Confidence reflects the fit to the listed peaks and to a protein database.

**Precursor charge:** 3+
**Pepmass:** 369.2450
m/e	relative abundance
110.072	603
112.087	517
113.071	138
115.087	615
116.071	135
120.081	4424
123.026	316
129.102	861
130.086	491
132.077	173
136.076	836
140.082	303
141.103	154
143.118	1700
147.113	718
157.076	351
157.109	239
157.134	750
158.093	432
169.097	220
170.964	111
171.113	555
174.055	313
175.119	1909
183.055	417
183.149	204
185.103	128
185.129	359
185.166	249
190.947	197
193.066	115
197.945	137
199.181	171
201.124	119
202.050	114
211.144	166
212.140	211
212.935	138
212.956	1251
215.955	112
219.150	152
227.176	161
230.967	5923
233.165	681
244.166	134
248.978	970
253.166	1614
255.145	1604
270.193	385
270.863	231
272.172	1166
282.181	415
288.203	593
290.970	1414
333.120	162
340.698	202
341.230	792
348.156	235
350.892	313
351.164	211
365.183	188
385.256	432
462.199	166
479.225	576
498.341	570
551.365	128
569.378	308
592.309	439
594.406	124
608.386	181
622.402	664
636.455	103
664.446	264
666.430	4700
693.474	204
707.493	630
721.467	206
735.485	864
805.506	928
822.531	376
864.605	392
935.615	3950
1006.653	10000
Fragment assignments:
175.119,y1 +R
272.172,y2 +P
385.256,y3 +L
498.341,y4 +L
569.378,y5 +A
666.430,y6 +P
822.531,y7 +R
935.615,y8 +L
1006.653,y9 +A
171.113,b2 +VA
608.386,b6
721.467,b7 +L
157.109,y1-H2O
158.093,y1-NH3
255.145,y2-NH3
805.506,y7-NH3
212.140,b4-NH3²⁺
143.118,a2
693.474,a7
141.103,internal PA-CO
157.134,internal AL-CO
169.097,internal PA
183.149,internal LP-CO
185.129,internal AL
199.181,internal LL-CO
211.144,internal LP
227.176,internal LL
270.193,internal LR
282.181,internal PAL
341.230,internal ALR
112.087,imm(R-NH3)
Assignment: VALRPALLPR, probability 99%
Precursor error: +0.0 ppm
Intensity explained: 52%
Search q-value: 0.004
Measured neutral mass: 1104.713 Da
Termini: one end was not made by the enzyme
Order taken from the database: none

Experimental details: The study covers Spodoptera frugiperda and Trichoplusia ni. Conditions of this sample: strain: Sf21; material: cells; extract: tryptic peptides, high pH reversed-phase prefractionated; method: MaxQuant Andromeda peak list, HCD FTMS. Protease: trypsin. Fragment m/z values are singly charged equivalents where a charge could be assigned, and as recorded otherwise.